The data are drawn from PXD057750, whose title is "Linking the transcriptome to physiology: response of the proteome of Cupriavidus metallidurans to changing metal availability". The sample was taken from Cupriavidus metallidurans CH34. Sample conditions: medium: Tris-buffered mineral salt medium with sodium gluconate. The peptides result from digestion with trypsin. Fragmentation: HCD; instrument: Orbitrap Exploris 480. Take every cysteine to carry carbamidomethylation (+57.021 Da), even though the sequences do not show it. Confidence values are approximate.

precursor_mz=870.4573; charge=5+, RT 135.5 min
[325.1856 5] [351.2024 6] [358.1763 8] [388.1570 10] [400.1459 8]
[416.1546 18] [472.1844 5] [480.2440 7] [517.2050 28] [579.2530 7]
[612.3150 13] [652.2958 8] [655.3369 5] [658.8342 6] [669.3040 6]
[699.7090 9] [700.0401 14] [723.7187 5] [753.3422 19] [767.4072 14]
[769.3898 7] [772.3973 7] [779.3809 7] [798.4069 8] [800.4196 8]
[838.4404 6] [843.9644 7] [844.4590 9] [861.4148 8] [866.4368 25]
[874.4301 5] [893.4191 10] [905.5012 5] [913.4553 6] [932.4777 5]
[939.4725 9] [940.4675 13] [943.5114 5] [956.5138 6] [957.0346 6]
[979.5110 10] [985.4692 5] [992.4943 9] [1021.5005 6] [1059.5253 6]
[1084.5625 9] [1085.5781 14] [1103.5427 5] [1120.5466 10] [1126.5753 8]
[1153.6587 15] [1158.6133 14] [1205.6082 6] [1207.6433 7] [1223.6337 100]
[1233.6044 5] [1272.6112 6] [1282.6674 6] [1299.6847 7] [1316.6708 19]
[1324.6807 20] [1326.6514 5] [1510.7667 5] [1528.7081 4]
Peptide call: ASEPIRDPLKDHLLTPQNAAFVVIDYQPVQVNSIASMDR, 90%
Calculated monoisotopic mass: 4347.2322 Da; Error: +4.1 ppm; Intensity explained: 32%; Cleavages seen: 16 of 38; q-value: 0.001; Protein's organism: Cupriavidus metallidurans; Observed mass: 4347.250 Da; Order taken from the database: A1-D7, K10-T15, P16-Q17, N18-A19, I24-Q27, P28-V29, S33-I34, A35-R39
Marked peaks: 325.1856 = int(QPV) | 480.2440 = b5-H2O | 579.2530 = y5 | 658.8342 = y12 2+ | 699.7090 = b19 3+ | 700.0401 = b19 3+ isotope | 769.3898 = b7 | 772.3973 = b21 3+ | 779.3809 = y7 | 838.4404 = b23 3+ | 843.9644 = b15 2+ | 844.4590 = b15 2+ isotope | 866.4368 = b8 | 893.4191 = y8 | 956.5138 = b17 2+ | 979.5110 = b9 | 992.4943 = y9 | 1084.5625 = b20 2+ | 1120.5466 = y10 | 1126.5753 = y20 2+ | 1205.6082 = b11-NH3 | 1207.6433 = b22 2+ | 1316.6708 = y12
Apparently also in the isolation window: NDWTPFLLTGDEFGK [z=2] - 351.2024 = y3 | 416.1546 = b3 | 517.2050 = b4 | 652.2958 = y6 | 753.3422 = y7 | 1223.6337 = y11 | 1324.6807 = y12 | 1510.7667 = y13